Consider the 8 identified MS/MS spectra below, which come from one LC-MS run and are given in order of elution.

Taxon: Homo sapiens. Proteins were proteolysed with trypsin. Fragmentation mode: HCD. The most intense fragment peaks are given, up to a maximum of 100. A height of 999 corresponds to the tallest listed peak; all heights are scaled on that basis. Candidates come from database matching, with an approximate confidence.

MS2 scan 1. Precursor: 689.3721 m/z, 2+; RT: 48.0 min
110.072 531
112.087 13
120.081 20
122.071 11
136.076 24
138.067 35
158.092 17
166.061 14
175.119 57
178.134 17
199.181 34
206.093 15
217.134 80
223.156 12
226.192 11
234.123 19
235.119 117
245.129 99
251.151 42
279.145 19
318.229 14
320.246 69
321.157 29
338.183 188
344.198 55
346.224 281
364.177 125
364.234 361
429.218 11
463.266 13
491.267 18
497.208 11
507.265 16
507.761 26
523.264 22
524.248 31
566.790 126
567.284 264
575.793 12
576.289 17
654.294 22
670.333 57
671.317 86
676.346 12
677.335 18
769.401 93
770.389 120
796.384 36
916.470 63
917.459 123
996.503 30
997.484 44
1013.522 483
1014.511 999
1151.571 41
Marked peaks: 175.119 is y1+, 338.183 is y2+, 524.248 is y4+, 671.317 is y5+, 770.389 is y6+, 917.459 is y7+, 1014.511 is y8+, 507.761 is y8++, 1151.571 is y9+, 576.289 is y9++, 364.234 is b3+, 158.092 is y1-NH3+, 321.157 is y2-NH3+, 654.294 is y5-NH3+, 997.484 is y8-NH3+, 346.224 is b3-H2O+, 199.181 is a2+, 217.134 is int PF-CO, 223.156 is int LH-CO, 235.119 is int HP, 245.129 is int PF, 251.151 is int LH, 344.198 is int PFV, 491.267 is int PFVF, 497.208 is int FGQ(+0.98)Y, 677.335 is int PFVFGQ(+0.98), 110.072 is imm(H), 112.087 is imm(R-NH3), 120.081 is imm(F), 136.076 is imm(Y)
Call: LLHPFVFGQ(+0.98)YR [99%]
Precursor mass error: +4.0 ppm
Cleavages seen: 8 of 10
Residues whose order the peaks leave open: G8-Q9

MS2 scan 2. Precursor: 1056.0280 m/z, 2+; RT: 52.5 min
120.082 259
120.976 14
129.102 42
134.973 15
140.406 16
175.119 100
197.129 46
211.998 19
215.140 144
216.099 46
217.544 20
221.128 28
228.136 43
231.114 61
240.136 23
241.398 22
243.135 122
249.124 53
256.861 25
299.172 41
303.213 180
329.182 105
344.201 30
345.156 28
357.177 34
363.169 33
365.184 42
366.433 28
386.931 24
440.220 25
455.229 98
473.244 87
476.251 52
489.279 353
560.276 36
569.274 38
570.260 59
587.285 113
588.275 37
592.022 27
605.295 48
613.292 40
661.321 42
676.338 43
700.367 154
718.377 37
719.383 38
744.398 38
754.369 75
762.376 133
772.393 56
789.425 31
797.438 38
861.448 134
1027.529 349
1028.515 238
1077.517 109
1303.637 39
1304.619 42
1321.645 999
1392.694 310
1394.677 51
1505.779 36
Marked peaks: 175.119 is y1+, 303.213 is y2+, 489.279 is y4+, 762.376 is y7+, 861.448 is y8+, 1077.517 is y10+, 1321.645 is y12+, 661.321 is y12++, 1392.694 is y13+, 1505.779 is y14+, 243.135 is b2+, 605.295 is b5+, 718.377 is b6+, 789.425 is b7+, 1303.637 is y12-H2O+, 1304.619 is y12-NH3+, 473.244 is b4-H2O+, 587.285 is b5-H2O+, 588.275 is b5-NH3+, 700.367 is b6-H2O+, 772.393 is b7-NH3+, 215.140 is a2+, 216.099 is int TN, 221.128 is int FT-CO, 228.136 is int NL, 231.114 is int FT-H2O, 249.124 is int FT, 299.172 is int NLA, 329.182 is int TNL, 345.156 is int FTN-H2O, 363.169 is int FTN, 476.251 is int IFTN, 560.276 is int PFSEV, 120.082 is imm(F), 719.383 is b6+ M+1
Call: EIFTNLAPFSEVSADGEKR at M+1 [90%]
Cleavages seen: 10 of 18
Residues whose order the peaks leave open: E1-I2, F3-N5, P8-F9, S10-E11, S13-D15, G16-E17

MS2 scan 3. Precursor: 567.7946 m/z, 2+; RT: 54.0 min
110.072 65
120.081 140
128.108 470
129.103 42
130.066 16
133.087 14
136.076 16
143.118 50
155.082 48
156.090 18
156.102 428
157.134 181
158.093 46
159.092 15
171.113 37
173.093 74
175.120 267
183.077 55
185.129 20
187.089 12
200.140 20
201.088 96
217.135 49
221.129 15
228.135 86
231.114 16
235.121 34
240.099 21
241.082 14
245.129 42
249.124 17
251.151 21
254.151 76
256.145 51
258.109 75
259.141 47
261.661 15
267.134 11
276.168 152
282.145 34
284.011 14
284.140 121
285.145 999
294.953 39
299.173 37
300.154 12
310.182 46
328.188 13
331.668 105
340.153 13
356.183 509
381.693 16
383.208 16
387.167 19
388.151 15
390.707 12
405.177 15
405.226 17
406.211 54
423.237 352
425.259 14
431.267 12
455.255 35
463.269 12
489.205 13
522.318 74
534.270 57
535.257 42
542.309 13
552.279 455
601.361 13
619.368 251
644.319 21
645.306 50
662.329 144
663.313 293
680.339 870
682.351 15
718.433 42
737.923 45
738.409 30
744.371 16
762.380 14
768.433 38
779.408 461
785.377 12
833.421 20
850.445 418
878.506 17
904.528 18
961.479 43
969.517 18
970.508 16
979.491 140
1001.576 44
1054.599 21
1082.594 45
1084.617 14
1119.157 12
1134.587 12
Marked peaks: 175.120 is y1+, 276.168 is y2+, 423.237 is y3+, 552.279 is y4+, 680.339 is y5+, 779.408 is y6+, 850.445 is y7+, 979.491 is y8+, 156.102 is b1+, 285.145 is b2+, 356.183 is b3+, 455.255 is b4+, 158.093 is y1-NH3+, 259.141 is y2-NH3+, 405.226 is y3-H2O+, 406.211 is y3-NH3+, 534.270 is y4-H2O+, 535.257 is y4-NH3+, 662.329 is y5-H2O+, 663.313 is y5-NH3+, 331.668 is y5-H2O++, 762.380 is y6-NH3+, 381.693 is y6-NH3++, 833.421 is y7-NH3+, 961.479 is y8-H2O+, 267.134 is b2-H2O+, 128.108 is a1+, 328.188 is a3+, 1134.587 is precursor+, 143.118 is int AV-CO, 171.113 is int AV, 173.093 is int EA-CO, 183.077 is int EA-H2O, 200.140 is int VQ-CO, 201.088 is int EA, 221.129 is int FT-CO, 228.135 is int VQ, 231.114 is int FT-H2O, 240.099 is int QE-H2O, 249.124 is int FT, 258.109 is int QE, 282.145 is int EAV-H2O, 299.173 is int AVQ, 300.154 is int EAV, 387.167 is int QEF-H2O, 405.177 is int QEF, 120.081 is imm(F)
Call: (+42.01)-IEAVQEFTR [99%]
Precursor mass error: +2.6 ppm
Cleavages seen: 8 of 8
Residues whose order the peaks leave open: none
Likely co-fragmented peptide: AIGSQIRDQLALPWVPPHLR/4 at m/z 567.58, with 185.129 is b2+, 522.318 is y4+, 619.368 is y5+, 969.517 is b9+, 1001.576 is y8+, 1082.594 is b10+

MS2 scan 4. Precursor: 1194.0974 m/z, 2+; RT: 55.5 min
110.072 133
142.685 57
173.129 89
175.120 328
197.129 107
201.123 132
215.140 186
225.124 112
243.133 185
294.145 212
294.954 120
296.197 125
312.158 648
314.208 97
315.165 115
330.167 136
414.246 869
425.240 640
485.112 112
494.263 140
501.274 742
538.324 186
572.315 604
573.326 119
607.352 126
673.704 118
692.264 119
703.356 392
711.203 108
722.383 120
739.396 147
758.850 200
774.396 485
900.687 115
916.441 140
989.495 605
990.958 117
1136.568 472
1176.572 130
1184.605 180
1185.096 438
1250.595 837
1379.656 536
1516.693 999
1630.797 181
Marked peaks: 175.120 is y1+, 414.246 is y4+, 501.274 is y5+, 572.315 is y6+, 703.356 is y7+, 774.396 is y8+, 989.495 is y10+, 1136.568 is y11+, 1250.595 is y12+, 1379.656 is y13+, 1516.693 is y14+, 758.850 is y14++, 243.133 is b2+, 330.167 is b3+, 225.124 is b2-H2O+, 312.158 is b3-H2O+, 425.240 is b4-H2O+, 538.324 is b5-H2O+, 739.396 is b7-H2O+, 215.140 is a2+, 1184.605 is precursor-H2O++, 1185.096 is precursor-NH3++, 173.129 is int IS-CO, 201.123 is int IS, 296.197 is int ISL-H2O, 314.208 is int ISL, 315.165 is int LNS, 110.072 is imm(H)
Call: EISLLNSIHENFSQAMASPAAR at M+1 [90%]
Cleavages seen: 13 of 21
Protein match: Coiled-coil domain-containing protein 93 (CCDC93, Q567U6)
Location: 535-556
Residues whose order the peaks leave open: E1-I2, L4-I8, S13-Q14, P19-A21

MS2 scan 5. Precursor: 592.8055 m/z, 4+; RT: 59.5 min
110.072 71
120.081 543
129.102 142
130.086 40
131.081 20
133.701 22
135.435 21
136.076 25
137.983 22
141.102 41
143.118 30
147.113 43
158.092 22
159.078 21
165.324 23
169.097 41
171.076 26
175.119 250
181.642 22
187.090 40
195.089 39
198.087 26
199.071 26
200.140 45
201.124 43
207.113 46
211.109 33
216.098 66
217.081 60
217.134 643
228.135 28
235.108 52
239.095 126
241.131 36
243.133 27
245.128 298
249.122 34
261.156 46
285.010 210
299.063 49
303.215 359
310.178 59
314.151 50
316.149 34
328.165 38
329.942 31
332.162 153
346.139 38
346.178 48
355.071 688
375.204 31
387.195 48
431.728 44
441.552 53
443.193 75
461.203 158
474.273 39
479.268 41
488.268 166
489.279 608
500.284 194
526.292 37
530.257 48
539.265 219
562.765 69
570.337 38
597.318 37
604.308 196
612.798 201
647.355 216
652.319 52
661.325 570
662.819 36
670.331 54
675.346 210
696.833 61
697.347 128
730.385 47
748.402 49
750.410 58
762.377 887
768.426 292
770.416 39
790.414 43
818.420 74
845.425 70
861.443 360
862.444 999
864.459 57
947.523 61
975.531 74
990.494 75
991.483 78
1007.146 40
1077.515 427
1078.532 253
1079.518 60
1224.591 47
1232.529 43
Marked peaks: 175.119 is y1+, 303.215 is y2+, 489.279 is y4+, 604.308 is y5+, 675.346 is y6+, 762.377 is y7+, 861.443 is y8+, 990.494 is y9+, 1077.515 is y10+, 539.265 is y10++, 1224.591 is y11+, 612.798 is y11++, 661.325 is y12++, 387.195 is b3+, 500.284 is b4+, 647.355 is b5+, 748.402 is b6+, 862.444 is b7+, 431.728 is b7++, 975.531 is b8+, 488.268 is b8++, 158.092 is y1-NH3+, 530.257 is y10-H2O++, 652.319 is y12-H2O++, 241.131 is b2-NH3+, 730.385 is b6-H2O+, 845.425 is b7-NH3+, 479.268 is b8-H2O++, 131.081 is int SA-CO, 141.102 is int AP-CO, 159.078 is int SA, 169.097 is int AP, 198.087 is int TN-H2O, 199.071 is int SE-H2O, 200.140 is int NL-CO, 207.113 is int FS-CO, 216.098 is int TN, 217.081 is int SE, 217.134 is int PF-CO, 228.135 is int NL, 235.108 is int FS, 243.133 is int EI, 245.128 is int PF, 249.122 is int FT, 314.151 is int PFS-H2O, 316.149 is int SEV, 332.162 is int PFS, 461.203 is int PFSE, 120.081 is imm(F)
Call: TREIFTNLAPFSEVSADGEKR at M+1 [90%]
Cleavages seen: 17 of 20
Residues whose order the peaks leave open: T1-E3, G18-E19

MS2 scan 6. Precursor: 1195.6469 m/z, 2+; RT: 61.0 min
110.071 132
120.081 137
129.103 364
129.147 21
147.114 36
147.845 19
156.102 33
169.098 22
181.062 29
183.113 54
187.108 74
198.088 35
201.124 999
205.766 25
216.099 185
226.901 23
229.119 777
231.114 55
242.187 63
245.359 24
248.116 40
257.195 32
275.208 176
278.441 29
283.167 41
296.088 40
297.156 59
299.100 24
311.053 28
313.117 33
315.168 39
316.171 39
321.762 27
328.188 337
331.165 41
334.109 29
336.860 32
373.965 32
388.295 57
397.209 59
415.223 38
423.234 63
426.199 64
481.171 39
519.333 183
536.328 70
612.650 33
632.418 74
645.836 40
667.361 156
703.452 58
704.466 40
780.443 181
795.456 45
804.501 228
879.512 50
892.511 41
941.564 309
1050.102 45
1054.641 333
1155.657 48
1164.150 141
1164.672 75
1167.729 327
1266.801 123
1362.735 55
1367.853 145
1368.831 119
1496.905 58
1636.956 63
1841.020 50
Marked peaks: 147.114 is y1+, 275.208 is y2+, 388.295 is y3+, 519.333 is y4+, 632.418 is y5+, 703.452 is y6+, 804.501 is y7+, 941.564 is y8+, 1054.641 is y9+, 1167.729 is y10+, 1266.801 is y11+, 1367.853 is y12+, 1496.905 is y13+, 229.119 is b2+, 328.188 is b3+, 415.223 is b4+, 129.103 is y1-H2O+, 1636.956 is y15-CH4SO+, 397.209 is b4-H2O+, 201.124 is a2+, 169.098 is int VS-H2O, 187.108 is int VS, 198.088 is int SQ-H2O, 216.099 is int SQ, 242.187 is int LK, 297.156 is int VSQ-H2O, 315.168 is int VSQ, 316.171 is int ALM, 334.109 is int GM(+15.99)E, 423.234 is int LHTA, 110.071 is imm(H), 120.081 is imm(F)
Call: DIVSQFGM(+15.99)ETVILHTALMLKK [99%]
Precursor mass error: +1.8 ppm
Cleavages seen: 16 of 20
Residues whose order the peaks leave open: D1-I2, Q5-M8

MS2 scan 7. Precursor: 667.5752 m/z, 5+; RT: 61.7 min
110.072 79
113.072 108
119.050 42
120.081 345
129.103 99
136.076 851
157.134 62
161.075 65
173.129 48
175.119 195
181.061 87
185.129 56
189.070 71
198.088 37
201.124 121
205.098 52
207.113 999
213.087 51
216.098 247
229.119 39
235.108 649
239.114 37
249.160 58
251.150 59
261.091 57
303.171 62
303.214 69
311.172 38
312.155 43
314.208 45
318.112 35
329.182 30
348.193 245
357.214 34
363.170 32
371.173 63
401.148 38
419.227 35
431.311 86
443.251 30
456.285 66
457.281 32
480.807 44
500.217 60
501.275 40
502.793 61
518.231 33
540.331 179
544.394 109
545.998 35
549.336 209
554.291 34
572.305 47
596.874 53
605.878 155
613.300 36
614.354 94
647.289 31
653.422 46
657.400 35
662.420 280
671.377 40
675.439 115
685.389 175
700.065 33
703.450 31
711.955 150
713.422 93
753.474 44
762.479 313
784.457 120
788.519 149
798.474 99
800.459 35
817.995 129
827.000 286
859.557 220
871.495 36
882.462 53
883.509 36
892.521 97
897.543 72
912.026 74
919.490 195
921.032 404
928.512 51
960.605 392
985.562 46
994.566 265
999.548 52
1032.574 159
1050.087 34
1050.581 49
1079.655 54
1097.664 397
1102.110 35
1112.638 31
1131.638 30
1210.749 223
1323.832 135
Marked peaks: 175.119 is y1+, 303.214 is y2+, 431.311 is y3+, 544.394 is y4+, 675.439 is y5+, 788.519 is y6+, 859.557 is y7+, 960.605 is y8+, 480.807 is y8++, 1097.664 is y9+, 549.336 is y9++, 1210.749 is y10+, 605.878 is y10++, 1323.832 is y11+, 662.420 is y11++, 711.955 is y12++, 762.479 is y13++, 827.000 is y14++, 892.521 is y15++, 921.032 is y16++, 614.354 is y16+++, 994.566 is y17++, 1102.110 is y19++, 235.108 is b2+, 348.193 is b3+, 419.227 is b4+, 919.490 is b9+, 1032.574 is b10+, 1131.638 is b11+, 1079.655 is y9-H2O+, 540.331 is y9-H2O++, 596.874 is y10-H2O++, 753.474 is y13-H2O++, 817.995 is y14-H2O++, 883.509 is y15-H2O++, 912.026 is y16-H2O++, 985.562 is y17-H2O++, 1050.087 is y18-NH3++, 207.113 is a2+, 157.134 is int LA-CO, 161.075 is int GM-CO, 173.129 is int SI-CO, 185.129 is int LA, 189.070 is int GM, 198.088 is int SQ-H2O, 201.124 is int SI, 205.098 is int FG, 216.098 is int SQ, 229.119 is int DI, 239.114 is int HT, 251.150 is int LH, 261.091 is int ME, 314.208 is int TVI, 318.112 is int GME, 329.182 is int LAGS, 357.214 is int IKD, 363.170 is int SQF, 443.251 is int ETVI, 456.285 is int KDIV, 110.072 is imm(H), 120.081 is imm(F), 136.076 is imm(Y), 1050.581 is y18-NH3++ M+1
Call: AYLAGSIKDIVSQFGMETVILHTALMLKKR [99%]
Precursor mass error: +1.3 ppm
Cleavages seen: 23 of 29
Protein match: DENN domain-containing protein 10 (DENND10, Q8TCE6)
Location: 153-182
Residues whose order the peaks leave open: A1-Y2, G5-D9, S12-Q13

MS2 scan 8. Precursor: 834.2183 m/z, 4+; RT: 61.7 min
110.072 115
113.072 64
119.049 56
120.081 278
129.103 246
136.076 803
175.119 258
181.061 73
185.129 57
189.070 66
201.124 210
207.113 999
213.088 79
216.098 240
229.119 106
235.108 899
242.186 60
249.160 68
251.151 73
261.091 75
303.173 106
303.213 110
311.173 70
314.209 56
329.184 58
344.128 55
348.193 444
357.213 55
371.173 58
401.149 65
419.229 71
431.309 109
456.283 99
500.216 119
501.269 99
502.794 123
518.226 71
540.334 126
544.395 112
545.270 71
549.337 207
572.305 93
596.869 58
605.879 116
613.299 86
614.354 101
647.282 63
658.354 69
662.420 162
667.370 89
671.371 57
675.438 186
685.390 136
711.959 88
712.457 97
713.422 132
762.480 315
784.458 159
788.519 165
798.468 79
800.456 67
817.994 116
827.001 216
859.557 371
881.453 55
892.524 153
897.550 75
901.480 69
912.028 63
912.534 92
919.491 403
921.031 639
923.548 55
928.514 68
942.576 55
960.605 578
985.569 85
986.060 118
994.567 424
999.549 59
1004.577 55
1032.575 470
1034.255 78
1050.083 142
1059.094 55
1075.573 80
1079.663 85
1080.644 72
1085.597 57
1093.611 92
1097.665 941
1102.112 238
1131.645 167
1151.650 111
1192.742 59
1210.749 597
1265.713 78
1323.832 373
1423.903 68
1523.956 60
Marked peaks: 175.119 is y1+, 303.213 is y2+, 431.309 is y3+, 544.395 is y4+, 675.438 is y5+, 788.519 is y6+, 859.557 is y7+, 960.605 is y8+, 1097.665 is y9+, 549.337 is y9++, 1210.749 is y10+, 605.879 is y10++, 1323.832 is y11+, 662.420 is y11++, 711.959 is y12++, 1523.956 is y13+, 762.480 is y13++, 827.001 is y14++, 892.524 is y15++, 921.031 is y16++, 614.354 is y16+++, 994.567 is y17++, 1102.112 is y19++, 1151.650 is y20++, 235.108 is b2+, 348.193 is b3+, 419.229 is b4+, 919.491 is b9+, 1032.575 is b10+, 1131.645 is b11+, 1079.663 is y9-H2O+, 1080.644 is y9-NH3+, 540.334 is y9-H2O++, 1192.742 is y10-H2O+, 596.869 is y10-H2O++, 817.994 is y14-H2O++, 912.028 is y16-H2O++, 985.569 is y17-H2O++, 986.060 is y17-NH3++, 1050.083 is y18-NH3++, 545.270 is b6-H2O+, 658.354 is b7-H2O+, 901.480 is b9-H2O+, 207.113 is a2+, 1004.577 is a10+, 185.129 is int LA, 189.070 is int GM, 201.124 is int SI, 216.098 is int SQ, 229.119 is int DI, 242.186 is int IK, 251.151 is int LH, 261.091 is int ME, 314.209 is int TVI, 329.184 is int LAGS, 357.213 is int IKD, 456.283 is int KDIV, 110.072 is imm(H), 120.081 is imm(F), 136.076 is imm(Y), 712.457 is y12++ M+1, 912.534 is y16-H2O++ M+1
Call: AYLAGSIKDIVSQFGMETVILHTALMLKKR [99%]
Precursor mass error: +2.6 ppm
Cleavages seen: 23 of 29
Protein match: DENN domain-containing protein 10 (DENND10, Q8TCE6)
Location: 153-182
Residues whose order the peaks leave open: A1-Y2, G5-D9, S12-Q13